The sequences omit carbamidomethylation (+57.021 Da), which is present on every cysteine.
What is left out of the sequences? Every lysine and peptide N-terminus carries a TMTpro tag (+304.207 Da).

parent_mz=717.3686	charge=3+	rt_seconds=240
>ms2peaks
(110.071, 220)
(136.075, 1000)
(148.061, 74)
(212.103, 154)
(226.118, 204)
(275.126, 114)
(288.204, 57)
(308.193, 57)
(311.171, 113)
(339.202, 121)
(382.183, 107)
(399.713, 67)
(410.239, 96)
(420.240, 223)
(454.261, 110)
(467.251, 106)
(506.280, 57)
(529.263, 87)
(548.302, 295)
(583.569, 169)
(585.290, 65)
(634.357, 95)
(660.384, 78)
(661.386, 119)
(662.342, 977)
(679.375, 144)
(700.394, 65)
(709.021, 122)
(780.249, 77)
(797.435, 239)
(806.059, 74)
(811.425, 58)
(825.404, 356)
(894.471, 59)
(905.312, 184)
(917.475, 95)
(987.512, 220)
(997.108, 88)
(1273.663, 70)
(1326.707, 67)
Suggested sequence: DQNYPGAIAIHHPNVAE [80%]
Precursor neutral mass: 2149.084 Da
Peak annotations: 148.061 [y1], 529.263 [y5], 987.512 [y9], 420.240 [b1], 548.302 [b2], 662.342 [b3], 825.404 [b4], 811.425 [b12++], 634.357 [a3], 212.103 [internal-PN], 226.118 [internal-PGA], 275.126 [internal-HH], 311.171 [internal-PNV], 339.202 [internal-PGAI], 410.239 [internal-PGAIA], 110.071 [imm. H], 136.075 [imm. Y]

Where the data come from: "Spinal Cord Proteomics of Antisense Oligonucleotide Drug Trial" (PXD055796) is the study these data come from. Biological source: Homo sapiens. Recorded for this sample: run type: fraction series; material: spinal cord tissue; extract: high-pH reversed-phase peptide fraction; fraction: 58. Proteolysis was carried out with trypsin. Fragmentation: HCD; instrument: Orbitrap Astral.